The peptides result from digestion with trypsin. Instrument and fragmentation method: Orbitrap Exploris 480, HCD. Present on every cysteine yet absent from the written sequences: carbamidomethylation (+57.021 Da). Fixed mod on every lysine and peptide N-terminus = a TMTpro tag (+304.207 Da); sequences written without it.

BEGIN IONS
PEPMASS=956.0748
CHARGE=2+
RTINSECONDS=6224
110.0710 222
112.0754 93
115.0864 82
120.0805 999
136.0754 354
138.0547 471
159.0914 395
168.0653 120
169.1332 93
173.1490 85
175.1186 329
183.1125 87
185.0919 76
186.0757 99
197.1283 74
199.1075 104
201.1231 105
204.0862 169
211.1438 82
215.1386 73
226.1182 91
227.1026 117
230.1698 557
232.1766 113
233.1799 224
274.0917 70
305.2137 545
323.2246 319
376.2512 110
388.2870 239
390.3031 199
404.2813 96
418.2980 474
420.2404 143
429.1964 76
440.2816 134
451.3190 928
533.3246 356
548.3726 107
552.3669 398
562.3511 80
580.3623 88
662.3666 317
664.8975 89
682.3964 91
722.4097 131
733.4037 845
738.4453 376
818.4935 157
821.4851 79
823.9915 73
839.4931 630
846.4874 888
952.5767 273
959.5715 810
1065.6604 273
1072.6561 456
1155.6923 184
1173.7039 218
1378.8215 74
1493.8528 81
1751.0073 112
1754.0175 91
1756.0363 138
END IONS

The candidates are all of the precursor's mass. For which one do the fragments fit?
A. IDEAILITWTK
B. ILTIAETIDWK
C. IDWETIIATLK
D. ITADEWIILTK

IDEAILITWTK, candidate A. Compare the matched b and y ions: 16 for A, 3 for B, 5 for C and 4 for D.

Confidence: 0.99
Fragment assignments: 451.3190 (y1), 846.4874 (b5), 733.4037 (b4), 959.5715 (b6), 839.4931 (y4), 305.2137 (intact tag), 418.2980 (b1), 1072.6561 (b7), 552.3669 (y2), 159.0914 (imm W), 738.4453 (y3), 533.3246 (b2), 662.3666 (b3), 1065.6604 (y6), 952.5767 (y5), 1173.7039 (b8), 390.3031 (a1), 1155.6923 (b8-H2O), 818.4935 (a5), 1493.8528 (y10), 821.4851 (y4-H2O), 429.1964 (DEAI internal), 197.1283 (IT-H2O internal), 1378.8215 (y9), 215.1386 (IT internal)